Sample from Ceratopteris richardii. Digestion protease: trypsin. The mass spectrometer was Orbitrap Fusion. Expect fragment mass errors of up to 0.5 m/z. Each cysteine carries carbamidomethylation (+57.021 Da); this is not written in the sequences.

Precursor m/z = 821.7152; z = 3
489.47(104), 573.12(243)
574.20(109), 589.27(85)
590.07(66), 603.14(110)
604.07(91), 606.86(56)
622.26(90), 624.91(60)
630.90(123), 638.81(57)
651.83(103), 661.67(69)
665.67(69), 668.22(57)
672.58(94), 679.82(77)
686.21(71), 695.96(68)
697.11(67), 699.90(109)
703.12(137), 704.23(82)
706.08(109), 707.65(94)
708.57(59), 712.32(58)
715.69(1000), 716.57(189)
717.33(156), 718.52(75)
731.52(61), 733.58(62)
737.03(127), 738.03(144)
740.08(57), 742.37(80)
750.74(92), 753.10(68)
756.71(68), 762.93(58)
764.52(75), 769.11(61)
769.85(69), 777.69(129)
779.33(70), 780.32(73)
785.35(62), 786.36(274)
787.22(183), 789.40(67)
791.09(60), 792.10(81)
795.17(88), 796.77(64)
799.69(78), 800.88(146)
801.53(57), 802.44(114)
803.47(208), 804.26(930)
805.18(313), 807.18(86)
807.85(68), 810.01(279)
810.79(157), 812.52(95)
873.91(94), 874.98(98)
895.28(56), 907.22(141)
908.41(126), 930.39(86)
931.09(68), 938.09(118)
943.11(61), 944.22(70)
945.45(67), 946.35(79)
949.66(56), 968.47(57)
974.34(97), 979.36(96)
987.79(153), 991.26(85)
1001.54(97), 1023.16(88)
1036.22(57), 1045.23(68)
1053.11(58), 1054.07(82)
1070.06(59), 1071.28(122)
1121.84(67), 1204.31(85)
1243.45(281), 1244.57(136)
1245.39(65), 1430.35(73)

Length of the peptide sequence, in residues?
It contains 25 residues.

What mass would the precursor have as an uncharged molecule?
Neutral mass = 3 × (m/z − 1.00728) = 2462.124 Da.

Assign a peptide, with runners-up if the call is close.
ADGFVVQTGDPDGPAEGFVDPSTGK (very high)

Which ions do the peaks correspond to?
703.12 (y7); 907.22 (y9); 1204.31 (y12); 603.14 (y12++); 737.03 (y15++); 795.17 (y16++); 873.91 (y18++); 938.09 (y19++); 589.27 (b6); 807.18 (b17++); 930.39 (b19++); 686.21 (y7-NH3); 987.79 (b20++ or y20++); 704.23 (y7 M+1)

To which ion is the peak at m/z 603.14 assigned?
Ion y12++ is the peak at m/z 603.14: the last 12 residues (PAEGFVDPSTGK), charge 2+.

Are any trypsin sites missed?
None present.